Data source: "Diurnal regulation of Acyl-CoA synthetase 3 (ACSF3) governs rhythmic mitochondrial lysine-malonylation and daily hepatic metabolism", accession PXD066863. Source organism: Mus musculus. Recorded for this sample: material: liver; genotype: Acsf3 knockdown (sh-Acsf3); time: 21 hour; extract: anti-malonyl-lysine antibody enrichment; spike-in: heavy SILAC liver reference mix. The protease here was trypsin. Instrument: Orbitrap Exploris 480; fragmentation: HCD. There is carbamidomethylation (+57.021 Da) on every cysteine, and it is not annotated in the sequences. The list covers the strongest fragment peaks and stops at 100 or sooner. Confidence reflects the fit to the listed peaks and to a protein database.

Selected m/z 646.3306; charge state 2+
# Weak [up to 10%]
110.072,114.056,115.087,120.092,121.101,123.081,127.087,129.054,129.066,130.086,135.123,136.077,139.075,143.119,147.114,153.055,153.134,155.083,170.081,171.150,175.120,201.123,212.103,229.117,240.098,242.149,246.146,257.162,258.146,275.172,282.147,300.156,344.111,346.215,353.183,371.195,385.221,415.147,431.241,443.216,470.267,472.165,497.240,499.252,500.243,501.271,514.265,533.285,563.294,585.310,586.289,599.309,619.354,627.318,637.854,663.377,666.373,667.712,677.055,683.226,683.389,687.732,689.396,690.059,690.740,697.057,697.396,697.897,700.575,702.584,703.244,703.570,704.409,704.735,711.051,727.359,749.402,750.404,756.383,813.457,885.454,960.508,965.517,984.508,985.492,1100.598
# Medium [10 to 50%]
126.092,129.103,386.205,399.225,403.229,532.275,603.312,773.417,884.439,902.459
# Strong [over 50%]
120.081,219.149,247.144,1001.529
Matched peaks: y1 +K = 147.114, y2 +Q = 275.172, y3 +Q = 403.229, y4 +E = 532.275, y5 +A = 603.312, b2 +FV = 247.144, b3 +V = 346.215, y1-18 = 129.103, y1-17 = 130.086, y2-18 = 257.162, y2-17 = 258.146, y3-18 = 385.221, y3-17 = 386.205, y4-18 = 514.265, y5-18 = 585.310, y5-17 = 586.289, b8-18^2 = 500.243, a2 = 219.149, internal-VE-28 = 201.123, internal-VE = 229.117, internal-VEK(mal) = 443.216, F immonium = 120.081
Peptide call: FVVEK(mal)AEQQK
How sure: very high
Close rivals: none
Modifications: malonylation on K5
Elemental formula: C57H90N14O20
Theoretical neutral mass: 1290.6456 Da
Bonds covered: 7 of 9